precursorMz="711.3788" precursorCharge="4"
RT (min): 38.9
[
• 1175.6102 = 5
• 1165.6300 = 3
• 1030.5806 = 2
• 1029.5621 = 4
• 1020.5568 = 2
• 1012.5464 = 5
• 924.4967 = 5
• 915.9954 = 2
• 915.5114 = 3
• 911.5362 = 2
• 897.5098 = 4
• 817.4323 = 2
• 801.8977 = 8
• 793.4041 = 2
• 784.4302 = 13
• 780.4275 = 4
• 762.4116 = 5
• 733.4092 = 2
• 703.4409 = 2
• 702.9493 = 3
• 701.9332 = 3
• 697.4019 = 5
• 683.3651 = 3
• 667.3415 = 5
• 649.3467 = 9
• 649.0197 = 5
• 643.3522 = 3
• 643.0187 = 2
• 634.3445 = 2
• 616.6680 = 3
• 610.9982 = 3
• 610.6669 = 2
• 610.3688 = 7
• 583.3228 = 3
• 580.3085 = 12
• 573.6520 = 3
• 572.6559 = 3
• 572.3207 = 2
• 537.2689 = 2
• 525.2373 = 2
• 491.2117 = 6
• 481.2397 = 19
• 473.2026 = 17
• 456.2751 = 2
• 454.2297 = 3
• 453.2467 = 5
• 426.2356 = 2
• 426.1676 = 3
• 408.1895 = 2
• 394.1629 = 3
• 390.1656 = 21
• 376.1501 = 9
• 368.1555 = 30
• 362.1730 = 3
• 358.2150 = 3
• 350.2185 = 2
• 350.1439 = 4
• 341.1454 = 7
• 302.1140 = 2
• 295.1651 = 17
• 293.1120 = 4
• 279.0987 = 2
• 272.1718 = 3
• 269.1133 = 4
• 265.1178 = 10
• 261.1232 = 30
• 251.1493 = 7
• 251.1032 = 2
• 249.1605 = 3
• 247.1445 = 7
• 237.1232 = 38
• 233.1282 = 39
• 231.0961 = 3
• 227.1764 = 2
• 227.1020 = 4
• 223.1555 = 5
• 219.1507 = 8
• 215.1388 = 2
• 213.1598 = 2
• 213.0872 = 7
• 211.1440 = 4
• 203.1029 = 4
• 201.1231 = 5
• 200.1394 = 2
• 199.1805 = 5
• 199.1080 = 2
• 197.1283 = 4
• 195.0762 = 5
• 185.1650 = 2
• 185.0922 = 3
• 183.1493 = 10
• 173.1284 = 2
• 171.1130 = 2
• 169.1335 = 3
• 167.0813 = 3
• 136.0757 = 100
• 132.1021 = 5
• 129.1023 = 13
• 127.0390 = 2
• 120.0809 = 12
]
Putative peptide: TEHIVSLKEQKPENITPIPYETYI (firm)
Modifications: none
Precursor mass error: +2.1 ppm
Share of listed intensity explained: 44%
Protein match: 60S ribosomal protein L21-A (AA0117_g11844, A0A177E366)
Residues: 137-160
Order taken from the database: T1-E2, K8-Q10, K11-N14, I15-T16, P19-T22
Fragment ions:
y1	132.1021
immonium Y	136.0757
a2	203.1029
b2-H2O	213.0872
b2	231.0961
y2	295.1651
PEN internal	341.1454
b3-H2O	350.1439
HIV internal	350.2185
b3	368.1555
YET-H2O internal	376.1501
PYE internal	390.1656
YET internal	394.1629
NITP internal	426.2356
a4	453.2467
PENI internal	454.2297
b4	481.2397
PYET internal	491.2117
b5	580.3085
b10^2+	583.3228
b16^3+	616.6680
b17^3+	649.0197
b6	667.3415
b7-H2O	762.4116
b7	780.4275
b14^2+	817.4323
b16-NH3^2+	915.9954
b16^2+	924.4967
b18-H2O^2+	1020.5568
b18^2+	1029.5621
b10	1165.6300

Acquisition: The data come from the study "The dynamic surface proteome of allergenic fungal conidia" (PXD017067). The sample: organism: Alternaria alternata; material: resting conidia. Digestion enzyme: trypsin. Which instrument? Q Exactive.